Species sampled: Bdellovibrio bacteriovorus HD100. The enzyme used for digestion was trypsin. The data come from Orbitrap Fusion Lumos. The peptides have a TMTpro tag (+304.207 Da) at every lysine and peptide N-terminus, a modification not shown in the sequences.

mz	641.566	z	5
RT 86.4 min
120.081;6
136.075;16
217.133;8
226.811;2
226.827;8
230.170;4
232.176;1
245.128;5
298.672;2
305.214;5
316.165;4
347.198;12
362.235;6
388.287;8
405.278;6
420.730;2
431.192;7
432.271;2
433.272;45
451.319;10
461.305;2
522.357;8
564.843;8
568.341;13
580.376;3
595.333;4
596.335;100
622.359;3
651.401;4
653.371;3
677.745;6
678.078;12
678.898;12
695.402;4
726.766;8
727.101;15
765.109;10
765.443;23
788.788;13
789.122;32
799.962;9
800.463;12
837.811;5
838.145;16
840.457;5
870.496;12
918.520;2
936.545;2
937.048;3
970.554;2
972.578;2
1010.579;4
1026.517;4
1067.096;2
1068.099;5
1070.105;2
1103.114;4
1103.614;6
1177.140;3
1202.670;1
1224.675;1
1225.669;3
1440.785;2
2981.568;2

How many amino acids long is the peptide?
20 residues in total.

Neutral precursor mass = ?
3202.794 Da, obtained as 5 × (m/z − 1.00728).

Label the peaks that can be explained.
451.319  y(1)
522.357  y(2)
651.401  y(3)
972.578  y(6)
564.843  y(7)^2
622.359  y(8)^2
678.898  y(9)^2
799.962  y(11)^2
677.745  y(12)^3
726.766  y(13)^3
765.109  y(14)^3
788.788  y(15)^3
837.811  y(16)^3
362.235  b(1)
433.272  b(2)
596.335  b(3)
840.457  b(5)
1026.517  b(7)
405.278  a(2)
568.341  a(3)
217.133  internal PF-CO
245.128  internal PF
316.165  internal PFA
431.192  internal PFAD
580.376  internal FK
695.402  internal DFK
120.081  immonium F
136.075  immonium Y
305.214  whole tag
678.078  y(12)^3 iso1
727.101  y(13)^3 iso1
765.443  y(14)^3 iso1
789.122  y(15)^3 iso1
800.463  y(11)^2 iso1

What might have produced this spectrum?
1. GAYPFADFKEIIDRHLAEAK, 0.99

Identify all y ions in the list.
y1, y2, y3, y6, y7, y8, y9, y11, y12, y13, y14, y15 and y16.

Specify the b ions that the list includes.
b1, b2, b3, b5 and b7.

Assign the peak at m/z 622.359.
The ion at m/z 622.359 is y(8)^2, corresponding to the last 8 residues (DRHLAEAK), charge 2+.